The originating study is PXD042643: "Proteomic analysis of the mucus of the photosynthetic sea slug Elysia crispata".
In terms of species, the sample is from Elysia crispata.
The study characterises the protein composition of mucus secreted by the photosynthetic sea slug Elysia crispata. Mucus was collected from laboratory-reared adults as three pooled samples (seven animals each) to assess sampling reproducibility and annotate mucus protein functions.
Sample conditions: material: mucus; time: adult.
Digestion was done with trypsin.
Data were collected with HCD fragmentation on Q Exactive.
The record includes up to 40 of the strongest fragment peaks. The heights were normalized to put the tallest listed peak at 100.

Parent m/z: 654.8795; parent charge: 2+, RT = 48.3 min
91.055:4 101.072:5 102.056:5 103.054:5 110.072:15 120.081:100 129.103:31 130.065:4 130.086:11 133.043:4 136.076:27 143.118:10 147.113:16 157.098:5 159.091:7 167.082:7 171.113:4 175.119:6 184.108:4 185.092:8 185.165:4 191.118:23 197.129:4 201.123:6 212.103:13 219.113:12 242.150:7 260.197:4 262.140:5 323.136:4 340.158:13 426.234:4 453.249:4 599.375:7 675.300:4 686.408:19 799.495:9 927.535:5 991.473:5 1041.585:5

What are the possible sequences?
  GIPNQISPELLK (confidence 99%)

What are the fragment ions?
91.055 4 n/a
101.072 5 immonium Q
102.056 5 immonium E
103.054 5 n/a
110.072 15 n/a
120.081 100 n/a
129.103 31 y1-H2O
130.065 4 n/a
130.086 11 y1-NH3
133.043 4 n/a
136.076 27 n/a
143.118 10 a2
147.113 16 y1
157.098 5 n/a
159.091 7 n/a
167.082 7 n/a
171.113 4 b2
175.119 6 n/a
184.108 4 n/a
185.092 8 n/a
185.165 4 n/a
191.118 23 n/a
197.129 4 n/a
201.123 6 n/a
212.103 13 n/a
219.113 12 n/a
242.150 7 n/a
260.197 4 y2
262.140 5 n/a
323.136 4 n/a
340.158 13 n/a
426.234 4 internal QISP
453.249 4 internal IPNQ
599.375 7 y5
675.300 4 n/a
686.408 19 y6
799.495 9 y7
927.535 5 y8
991.473 5 n/a
1041.585 5 y9

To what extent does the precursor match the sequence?
Calculated m/z: 654.8797; error: -0.3 ppm.

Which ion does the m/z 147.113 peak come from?
The peak at m/z 147.113 is y1: the last residue (K), charge 1+.

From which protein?
L-fucose mutarotase (RRG08_022144, A0AAE0Y1H5), residues 5 to 16.

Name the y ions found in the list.
y1, y2, y5, y6, y7, y8 and y9.